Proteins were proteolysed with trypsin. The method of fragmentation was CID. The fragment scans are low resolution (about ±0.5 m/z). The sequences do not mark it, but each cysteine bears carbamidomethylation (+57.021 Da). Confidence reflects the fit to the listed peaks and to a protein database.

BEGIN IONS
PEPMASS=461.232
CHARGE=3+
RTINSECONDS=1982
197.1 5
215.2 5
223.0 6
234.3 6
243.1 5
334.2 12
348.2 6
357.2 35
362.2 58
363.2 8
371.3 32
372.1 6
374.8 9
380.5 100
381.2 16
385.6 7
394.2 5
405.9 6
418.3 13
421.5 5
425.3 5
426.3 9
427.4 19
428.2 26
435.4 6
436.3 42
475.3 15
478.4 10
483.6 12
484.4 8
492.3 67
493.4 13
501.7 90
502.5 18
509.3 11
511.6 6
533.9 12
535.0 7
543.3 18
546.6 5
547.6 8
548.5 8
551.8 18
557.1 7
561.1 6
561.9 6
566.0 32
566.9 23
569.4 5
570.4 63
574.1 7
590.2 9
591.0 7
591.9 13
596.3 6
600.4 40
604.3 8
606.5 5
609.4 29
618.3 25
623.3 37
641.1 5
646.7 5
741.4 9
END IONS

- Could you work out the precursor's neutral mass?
  Neutral mass = 3 × (m/z − 1.00728) = 1380.674 Da.

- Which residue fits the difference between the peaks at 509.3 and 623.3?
  It works out to 114.0, which fits asparagine (N) (residue mass 114.0).

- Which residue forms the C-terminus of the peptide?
  K, lysine.

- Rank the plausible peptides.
  ELHLEHNQFSK (confidence 0.99)

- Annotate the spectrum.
  a2 (215.2), y2 (234.3), b2 (243.1), b3-H2O (362.2), b6-H2O++ (371.3), y3 (381.2), b7-H2O++ (428.2), b4-H2O (475.3), b8-H2O++ or y4-NH3 (492.3), y8++ or b8++ (501.7), y4 (509.3), b9-H2O++ (566.0), y9++ (570.4), b5-H2O (604.3), b10-H2O++ (609.4), y5 (623.3), b6-H2O (741.4)

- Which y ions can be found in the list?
  y2, y3, y4, y5 and y9.

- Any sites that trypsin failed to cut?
  Zero missed sites.

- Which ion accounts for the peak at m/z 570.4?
  m/z 570.4 corresponds to y9++, i.e. the last 9 residues (HLEHNQFSK), charge 2+.

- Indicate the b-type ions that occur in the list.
  b2.